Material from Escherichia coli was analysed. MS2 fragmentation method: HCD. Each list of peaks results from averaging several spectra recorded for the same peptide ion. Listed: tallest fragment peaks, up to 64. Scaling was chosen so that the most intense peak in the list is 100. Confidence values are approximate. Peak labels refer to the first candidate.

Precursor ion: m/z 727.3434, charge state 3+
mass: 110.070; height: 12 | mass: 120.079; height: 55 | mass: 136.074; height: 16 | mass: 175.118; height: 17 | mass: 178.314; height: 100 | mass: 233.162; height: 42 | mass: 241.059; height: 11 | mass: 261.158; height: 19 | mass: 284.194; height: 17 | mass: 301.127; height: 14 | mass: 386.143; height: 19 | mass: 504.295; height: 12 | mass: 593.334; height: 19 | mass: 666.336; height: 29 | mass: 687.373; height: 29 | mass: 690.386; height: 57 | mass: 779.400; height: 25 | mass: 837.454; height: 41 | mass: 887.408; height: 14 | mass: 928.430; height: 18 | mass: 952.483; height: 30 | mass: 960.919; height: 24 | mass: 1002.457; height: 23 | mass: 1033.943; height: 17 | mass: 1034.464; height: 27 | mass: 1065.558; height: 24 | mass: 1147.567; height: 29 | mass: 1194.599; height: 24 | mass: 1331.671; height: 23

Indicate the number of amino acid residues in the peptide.
It has 17 residues.

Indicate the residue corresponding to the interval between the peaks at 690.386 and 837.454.
Subtraction gives 147.068, which matches the residue mass of phenylalanine (F) (147.068).

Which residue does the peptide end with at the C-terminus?
Arginine, i.e. R.

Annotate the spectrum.
y1 = 175.12 | y5 = 593.33 | y6 = 690.39 | y7 = 837.45 | y8 = 952.48 | y9 = 1065.56 | y10 = 1194.60 | y11 = 1331.67 | y11++ = 666.34 | y16++ = 1033.94 | b2 = 261.16 | a2 = 233.16 | int(YH) = 301.13 | immonium H = 110.07 | immonium F = 120.08 | immonium Y = 136.07

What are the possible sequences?
IFM[Oxidation]DYYHEIDFPSLFAR
Assignment confidence: 0.99
Close rivals: nothing close

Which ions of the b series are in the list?
b2.

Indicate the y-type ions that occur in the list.
y1, y5, y6, y7, y8, y9, y10, y11 and y16.

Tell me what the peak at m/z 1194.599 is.
m/z 1194.599, ion y10, the last 10 residues (EIDFPSLFAR), charge 1+.